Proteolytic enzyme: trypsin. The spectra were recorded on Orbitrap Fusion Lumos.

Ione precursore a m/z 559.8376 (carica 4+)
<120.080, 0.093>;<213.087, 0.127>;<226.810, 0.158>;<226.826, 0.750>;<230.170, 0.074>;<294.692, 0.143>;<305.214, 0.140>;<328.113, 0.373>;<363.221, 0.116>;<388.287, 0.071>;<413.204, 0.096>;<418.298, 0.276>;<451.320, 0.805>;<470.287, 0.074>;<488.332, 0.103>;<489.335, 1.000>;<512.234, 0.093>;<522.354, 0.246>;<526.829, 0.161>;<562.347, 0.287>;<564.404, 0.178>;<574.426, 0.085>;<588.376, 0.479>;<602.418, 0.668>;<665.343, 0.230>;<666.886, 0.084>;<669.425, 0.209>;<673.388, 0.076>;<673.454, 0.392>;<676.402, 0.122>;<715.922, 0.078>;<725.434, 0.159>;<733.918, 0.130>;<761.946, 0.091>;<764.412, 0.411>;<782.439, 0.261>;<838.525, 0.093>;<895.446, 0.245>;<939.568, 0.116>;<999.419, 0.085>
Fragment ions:
m/z 451.320: y1 +K[+304.2071]
m/z 588.376: y2 +H
m/z 294.692: y2^2
m/z 725.434: y3 +H
m/z 363.221: y3^2
m/z 838.525: y4 +L
m/z 939.568: y5 +T
m/z 470.287: y5^2
m/z 526.829: y6^2 +I
m/z 562.347: y7^2 +A
m/z 676.402: y9^2 +DI
m/z 733.918: y10^2 +D
m/z 782.439: y11^2 +P
m/z 418.298: b1 +[+304.2071]-I
m/z 489.335: b2 +A
m/z 602.418: b3 +I
m/z 673.454: b4 +A
m/z 574.426: a3
m/z 213.087: PD internal
m/z 328.113: PDD internal
m/z 512.234: PDDIA internal
m/z 305.214: cleaved tag
Candidates, best first:
1) [+304.2071]-IAIAPDDIAITLHHK[+304.2071] | 0.99
Mods: a TMTpro tag on the N-terminus and a TMTpro tag on K15; Chemical formula: C90[13C]14H172N22[15N]4O27; Theoretical neutral mass: 2235.3236 Da; Error: -1.0 ppm; Intensity explained: 65%; Bond coverage: 13 of 14; Stretches of unproven order: D7-I8